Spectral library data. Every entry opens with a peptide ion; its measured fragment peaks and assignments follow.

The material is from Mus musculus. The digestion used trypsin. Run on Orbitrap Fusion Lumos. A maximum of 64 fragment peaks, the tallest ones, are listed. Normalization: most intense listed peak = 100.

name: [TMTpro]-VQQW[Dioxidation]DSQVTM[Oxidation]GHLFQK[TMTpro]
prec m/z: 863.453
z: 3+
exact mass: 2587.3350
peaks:
2524.333 : 5
2370.205 : 7
1725.946 : 19
1725.776 : 100
1661.790 : 19
1657.822 : 7
1570.801 : 4
1548.750 : 5 "b11-CH4SO"
1505.672 : 4
1500.661 : 5
1408.690 : 4 "b9"
1390.687 : 4 "b9-H2O"
1307.644 : 10 "b8"
1298.604 : 4
1281.676 : 4 "y8"
1217.681 : 7
1217.107 : 4
1208.578 : 17 "b7"
1190.578 : 4 "b7-H2O"
1180.585 : 5 "a7"
1080.523 : 12 "b6"
1033.603 : 8 "y6"
1015.548 : 12
993.487 : 17 "b5"
958.527 : 11
878.469 : 6 "b4"
875.907 : 4
839.526 : 21 "y4"
819.478 : 6
807.453 : 9
726.442 : 40 "y3"
682.318 : 14
677.421 : 6
660.397 : 12 "b3"
654.326 : 7
579.376 : 15 "y2"
569.235 : 35
564.817 : 4
562.349 : 7 "y2-NH3"
550.825 : 4
532.339 : 15 "b2"
488.797 : 4 "y5 2+"
468.276 : 8
458.270 : 6
454.209 : 5
451.318 : 41 "y1"
440.280 : 4
434.256 : 5
404.281 : 28 "b1"
388.286 : 10
376.286 : 8 "a1"
323.223 : 12
319.192 : 4
305.213 : 22 "intact tag"
251.149 : 4 "int. HL"
232.176 : 4
230.169 : 20
195.087 : 4 "int. GH"
175.118 : 8
174.054 : 4
167.092 : 5 "int. GH-CO"
124.086 : 10
120.081 : 4 "F immonium"
110.071 : 21 "H immonium"
Match probability: 90%

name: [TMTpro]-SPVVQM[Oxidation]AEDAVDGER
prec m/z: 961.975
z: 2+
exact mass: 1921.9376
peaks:
1858.948 : 73
1767.813 : 8
1763.832 : 8
1762.800 : 6
1701.832 : 23
1698.804 : 29
1697.808 : 13
1685.819 : 6
1681.788 : 5
1554.748 : 5
1531.717 : 5 "y14"
1499.807 : 4
1467.708 : 34 "y14-CH4SO"
1344.641 : 4
1284.681 : 5 "b10-CH4SO"
1271.584 : 17 "y12-CH4SO"
1213.642 : 6 "b9-CH4SO"
1172.514 : 11 "y11-CH4SO"
1155.495 : 6
1044.462 : 11 "y10-CH4SO"
1017.431 : 5
954.469 : 5
952.966 : 5 "prec-H2O 2+"
921.468 : 7
887.454 : 8
815.494 : 13 "b5"
761.342 : 11 "y7"
687.436 : 19 "b4"
659.445 : 5 "a4"
646.316 : 60 "y6"
588.368 : 23 "b3"
560.375 : 11 "a3"
503.100 : 4
476.210 : 6 "y4"
451.319 : 12
436.081 : 4
424.254 : 4 "int. PVVQ"
392.246 : 57 "b1"
388.288 : 5
364.251 : 17 "a1"
361.183 : 100 "y3"
348.256 : 5
345.933 : 4
338.940 : 4
323.226 : 5
305.214 : 16 "intact tag"
279.173 : 4
248.194 : 5
246.155 : 4
232.177 : 6
230.170 : 15
210.018 : 3
175.119 : 28 "y1"
169.133 : 4
161.182 : 8
138.055 : 6
112.438 : 2
110.071 : 5
Match probability: 99%

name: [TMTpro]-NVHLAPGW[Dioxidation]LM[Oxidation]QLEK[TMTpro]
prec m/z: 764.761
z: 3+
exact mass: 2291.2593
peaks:
1528.905 : 19
1471.769 : 3 "b10"
1460.806 : 3 "y10-CH4SO"
1453.767 : 10 "y9"
1389.767 : 11 "y9-CH4SO"
1355.773 : 4
1352.766 : 3
1346.774 : 7
1324.733 : 9 "b9"
1296.741 : 3 "a9"
1211.648 : 15 "b8"
1183.657 : 5 "a8"
1159.716 : 39
1017.625 : 4 "y6-CH4SO"
1010.604 : 4
993.577 : 3 "b7"
968.539 : 4 "y5"
904.542 : 12 "y5-CH4SO"
877.510 : 2
839.506 : 58 "b5"
821.503 : 14 "y4"
811.510 : 4 "a5"
803.494 : 7 "y4-H2O"
796.489 : 5
768.468 : 56 "b4"
761.328 : 3 "int. PGW[Dioxidation]LM[Oxidation]Q"
740.473 : 10 "a4"
733.442 : 5
704.390 : 3
697.330 : 3
693.446 : 27 "y3"
655.384 : 100 "b3"
650.296 : 3
633.270 : 4 "int. PGW[Dioxidation]LM[Oxidation]"
627.389 : 25 "a3"
627.351 : 3
569.271 : 7
562.351 : 8 "y2-H2O"
518.325 : 48 "b2"
490.330 : 13 "a2"
486.235 : 10 "int. PGW[Dioxidation]L"
458.240 : 8
451.319 : 33 "y1"
450.793 : 2
447.289 : 2
444.187 : 3 "int. APGW[Dioxidation]"
419.257 : 21 "b1"
418.298 : 3
404.282 : 4
389.184 : 4 "int. GW[Dioxidation]L"
388.288 : 6
376.251 : 2
373.150 : 29 "int. PGW[Dioxidation]"
345.155 : 7
323.224 : 3
319.193 : 4 "b3-H2O 2+"
305.214 : 10 "intact tag"
276.099 : 4 "int. GW[Dioxidation]"
233.180 : 4
230.170 : 10
174.055 : 4
172.107 : 7
155.081 : 2 "int. PG"
110.071 : 22 "H immonium"
Match probability: 90%